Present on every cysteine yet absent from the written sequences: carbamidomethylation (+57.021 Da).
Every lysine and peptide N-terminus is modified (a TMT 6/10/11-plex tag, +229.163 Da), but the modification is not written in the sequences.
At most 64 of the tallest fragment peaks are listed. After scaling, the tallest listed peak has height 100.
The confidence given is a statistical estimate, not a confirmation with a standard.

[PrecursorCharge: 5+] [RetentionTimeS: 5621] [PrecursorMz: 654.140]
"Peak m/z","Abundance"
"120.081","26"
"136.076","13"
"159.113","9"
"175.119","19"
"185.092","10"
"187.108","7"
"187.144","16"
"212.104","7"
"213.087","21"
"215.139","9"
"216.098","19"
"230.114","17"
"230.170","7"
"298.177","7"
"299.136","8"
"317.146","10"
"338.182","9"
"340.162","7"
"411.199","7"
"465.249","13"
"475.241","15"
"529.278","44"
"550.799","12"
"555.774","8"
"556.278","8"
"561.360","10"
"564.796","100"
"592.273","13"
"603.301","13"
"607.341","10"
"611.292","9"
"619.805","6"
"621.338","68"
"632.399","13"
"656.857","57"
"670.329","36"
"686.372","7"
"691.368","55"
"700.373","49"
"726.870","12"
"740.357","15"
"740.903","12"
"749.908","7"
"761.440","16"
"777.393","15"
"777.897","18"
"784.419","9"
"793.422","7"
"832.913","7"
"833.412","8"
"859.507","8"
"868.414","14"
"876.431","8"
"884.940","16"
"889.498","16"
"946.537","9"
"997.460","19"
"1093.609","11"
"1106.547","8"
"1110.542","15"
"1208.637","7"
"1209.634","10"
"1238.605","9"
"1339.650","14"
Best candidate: DRGELEQALASVSQTITQLEQHQHYR
P(correct): 99%
Monoisotopic mass: 3265.6643 Da
Explained intensity: 79%
Organism: Synechococcus elongatus
Measured neutral mass: 3265.664 Da
What each peak is: 136.08 = Imm-Y, 159.11 = internal-SV-CO, 175.12 = y1, 187.11 = internal-SV, 187.14 = internal-TI-CO, 212.10 = internal-QT-H2O, 215.14 = internal-TI, 216.10 = internal-SQ, 230.11 = internal-QT, 230.17 = cleaved tag, 299.14 = internal-SQT-H2O, 317.15 = internal-SQT, 338.18 = y2, 465.25 = b6^2+, 475.24 = y3, 529.28 = b7^2+, 555.77 = y8^2+, 556.28 = b8-NH3^2+, 564.80 = b8^2+, 603.30 = y4, 611.29 = y9-NH3^2+, 619.81 = y9^2+, 621.34 = b9^2+, 656.86 = b10^2+, 670.33 = y10^2+, 691.37 = b11-H2O^2+, 700.37 = b11^2+, 726.87 = y11^2+, 740.36 = y5, 740.90 = b12-H2O^2+, 749.91 = b12^2+, 777.39 = y12^2+, 777.90 = y12^2+ isotope, 784.42 = b13-H2O^2+, 793.42 = b13^2+, 832.91 = y13-NH3^2+, 833.41 = y13-NH3^2+ isotope, 868.41 = y6, 876.43 = y14-NH3^2+, 884.94 = y14^2+, 997.46 = y7, 1110.54 = y8, 1238.61 = y9, 1339.65 = y10

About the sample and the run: Origin (species): Synechococcus elongatus PCC 7942 = FACHB-805. Recorded for this sample: strain: PCC 7942; time: dawn; extract: soluble supernatant fraction. The proteins had been digested by trypsin. Spectra were recorded on Orbitrap Fusion Lumos using HCD fragmentation.